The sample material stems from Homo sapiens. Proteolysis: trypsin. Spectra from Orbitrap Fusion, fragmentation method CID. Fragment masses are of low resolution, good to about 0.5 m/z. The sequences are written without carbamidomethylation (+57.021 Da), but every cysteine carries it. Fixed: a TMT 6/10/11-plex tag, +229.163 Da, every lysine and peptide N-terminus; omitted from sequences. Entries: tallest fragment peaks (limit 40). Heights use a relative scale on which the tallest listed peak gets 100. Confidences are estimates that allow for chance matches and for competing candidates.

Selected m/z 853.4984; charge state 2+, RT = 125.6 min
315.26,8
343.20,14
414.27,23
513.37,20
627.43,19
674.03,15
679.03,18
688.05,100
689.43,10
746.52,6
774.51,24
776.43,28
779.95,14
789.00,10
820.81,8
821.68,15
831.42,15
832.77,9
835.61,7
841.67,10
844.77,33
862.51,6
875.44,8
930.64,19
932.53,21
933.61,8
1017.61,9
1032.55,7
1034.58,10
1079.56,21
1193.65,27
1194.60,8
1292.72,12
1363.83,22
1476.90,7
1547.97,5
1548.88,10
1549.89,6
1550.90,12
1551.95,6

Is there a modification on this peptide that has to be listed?
No modification to report.

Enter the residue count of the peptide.
It contains 12 residues.

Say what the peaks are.
  689.43 y4
  776.43 y5 +S
  875.44 y6 +V
  932.53 y7 +G
  1079.56 y8 +F
  1193.65 y9 +N
  1292.72 y10 +V
  1363.83 y11 +A
  343.20 b1 +L
  414.27 b2 +A
  513.37 b3 +V
  627.43 b4 +N
  774.51 b5 +F
  831.42 b6 +G
  930.64 b7 +V
  1017.61 b8 +S
  688.05 b9(2+) +K
  779.95 b11(2+) +PS
  315.26 a1
  746.52 a5
  844.77 prec-18(2+)
  933.61 y7 isotope
  1194.60 y9 isotope

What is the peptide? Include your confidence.
  LAVNFGVSKPSE | 99%

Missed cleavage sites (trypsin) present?
Zero.